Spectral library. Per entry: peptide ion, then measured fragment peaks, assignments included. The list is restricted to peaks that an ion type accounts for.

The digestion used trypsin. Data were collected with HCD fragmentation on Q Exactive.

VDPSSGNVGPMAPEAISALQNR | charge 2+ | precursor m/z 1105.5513
175.119 (int. 10) = y1
417.221 (int. 9) = y3
443.189 (int. 9) = int(PSSGN)
525.230 (int. 6) = b6-H2O
530.306 (int. 7) = y4
542.256 (int. 23) = int(PSSGNV)
601.342 (int. 6) = y5
640.252 (int. 8) = b7-NH3
657.281 (int. 21) = b7
688.374 (int. 26) = y6
738.348 (int. 6) = b8-H2O
739.321 (int. 9) = b8-NH3
756.351 (int. 43) = b8
796.345 (int. 12) = b9-NH3
801.462 (int. 6) = y7
813.369 (int. 12) = b9
989.500 (int. 8) = y20-H2O++
989.988 (int. 9) = y20-NH3++
998.499 (int. 59) = y20++
1095.477 (int. 8) = b12-NH3
1097.038 (int. 9) = precursor-NH3++
1098.590 (int. 77) = y10
1112.501 (int. 14) = b12
1169.628 (int. 21) = y11
1397.720 (int. 43) = y13
1454.740 (int. 100) = y14
1553.807 (int. 16) = y15
1667.856 (int. 5) = y16
1724.862 (int. 6) = y17
Conf.: 0.99

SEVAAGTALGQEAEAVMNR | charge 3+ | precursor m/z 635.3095
175.119 (int. 54) = y1
189.087 (int. 37) = a2
217.081 (int. 100) = b2
316.147 (int. 39) = b3
420.201 (int. 61) = y3
519.270 (int. 57) = y4
590.307 (int. 79) = y5
609.301 (int. 94) = y11++
719.349 (int. 79) = y6
790.385 (int. 80) = y7
919.429 (int. 47) = y8
1104.511 (int. 54) = y10
1217.594 (int. 73) = y11
Conf.: 0.99